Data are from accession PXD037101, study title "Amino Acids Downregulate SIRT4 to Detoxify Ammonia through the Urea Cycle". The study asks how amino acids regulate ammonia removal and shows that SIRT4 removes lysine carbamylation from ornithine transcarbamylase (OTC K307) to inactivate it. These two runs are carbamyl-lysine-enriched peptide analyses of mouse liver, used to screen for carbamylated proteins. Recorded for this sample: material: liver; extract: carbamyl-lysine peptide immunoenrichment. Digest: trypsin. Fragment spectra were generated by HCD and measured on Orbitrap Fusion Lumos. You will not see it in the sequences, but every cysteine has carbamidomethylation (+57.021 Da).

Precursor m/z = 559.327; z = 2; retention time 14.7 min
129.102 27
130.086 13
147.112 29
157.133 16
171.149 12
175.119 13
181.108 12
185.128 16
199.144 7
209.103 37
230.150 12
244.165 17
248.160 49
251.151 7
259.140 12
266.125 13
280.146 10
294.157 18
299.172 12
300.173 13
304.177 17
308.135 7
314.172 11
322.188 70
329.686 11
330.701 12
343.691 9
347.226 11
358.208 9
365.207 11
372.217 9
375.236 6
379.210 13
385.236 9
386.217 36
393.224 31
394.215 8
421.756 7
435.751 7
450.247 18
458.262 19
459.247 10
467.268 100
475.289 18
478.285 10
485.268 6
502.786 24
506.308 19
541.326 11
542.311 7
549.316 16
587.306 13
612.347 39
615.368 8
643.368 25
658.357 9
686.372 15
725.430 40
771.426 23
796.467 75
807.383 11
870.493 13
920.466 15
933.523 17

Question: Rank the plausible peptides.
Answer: LAHAIHQVTK
Posterior probability: 0.99
Other possibilities: nothing close

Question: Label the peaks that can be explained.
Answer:
y1-H2O: 129.10
y1-NH3: 130.09
y1: 147.11
a2: 157.13
internal-AH-CO: 181.11
b2: 185.13
internal-AH: 209.10
y2-H2O: 230.15
y2: 248.16
internal-IH: 251.15
internal-HQ: 266.13
b3-H2O: 304.18
b3: 322.19
y3: 347.23
internal-IHQ: 379.21
b7++: 386.22
b4: 393.22
b8++: 435.75
internal-AIHQ: 450.25
y4-NH3: 458.26
internal-HAIH: 459.25
y8++: 467.27
y4: 475.29
y9++: 502.79
b5: 506.31
y5: 612.35
a6: 615.37
b6: 643.37
y6: 725.43
b7: 771.43
y7: 796.47
b8: 870.49
y8: 933.52

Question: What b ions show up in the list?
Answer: b2, b3, b4, b5, b6, b7 and b8.

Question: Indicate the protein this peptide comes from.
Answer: Aspartate aminotransferase, mitochondrial (Got2, P05202), residues 421 to 430.